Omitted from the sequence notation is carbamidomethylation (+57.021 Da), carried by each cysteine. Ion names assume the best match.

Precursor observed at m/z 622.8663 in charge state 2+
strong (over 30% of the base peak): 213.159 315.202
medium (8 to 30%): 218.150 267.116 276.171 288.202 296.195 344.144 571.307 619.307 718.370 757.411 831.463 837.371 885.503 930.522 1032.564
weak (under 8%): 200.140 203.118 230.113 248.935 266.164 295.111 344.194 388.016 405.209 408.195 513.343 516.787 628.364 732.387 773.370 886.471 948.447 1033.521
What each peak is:
ion	m/z
y2	218.150
y3	315.202
y5	513.343
y6	628.364
y7	757.411
y8	885.503
y9	1032.564
y9++	516.787
b2	213.159
b6	732.387
b7	831.463
b8	930.522
y2-H2O	200.140
internal FK	276.171
internal VVP	296.195
internal EDV	344.144
internal FKE	405.209
Interpretation: LVFKEDVVPAK (99%)
PTMs: none | Molecular formula: C59H97N13O16 | Calculated monoisotopic mass: 1243.7176 Da | Error: +0.3 ppm | Matched intensity: 67% | Protein: NAD(P)H-quinone oxidoreductase subunit 1 (ndhA, Q8KX60) | Residues: 83-93 | Order not shown by the fragments: L1-V2, A10-K11

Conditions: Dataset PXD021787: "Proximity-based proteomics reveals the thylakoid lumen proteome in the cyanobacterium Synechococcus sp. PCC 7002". The study covers Synechococcus sp. and Picosynechococcus sp. PCC 7002. In vivo biotin-phenol/H2O2 labelling, bead-beating lysis in RIPA buffer, streptavidin bead enrichment, on-bead trypsin digestion, STAGE-tip desalting; nanoLC on BEH C18 with a 160 min gradient, Q Exactive HF-X top-12 DDA; MaxQuant LFQ. Experimental condition: strain: PCC 7002; material: cells; medium: A+ medium, 37 °C, continuous light; treatment: biotin-phenol 2.5 mM 30 min then H2O2 10 mM 1 min (APEX2 labelling); extract: streptavidin enrichment of biotinylated proteins, on-bead trypsin digest. Peptides were generated by digestion with trypsin. The instrument used was Q Exactive HF-X. The peak lists were processed by MaxQuant, which moves fragments of known charge to their 1+ m/z.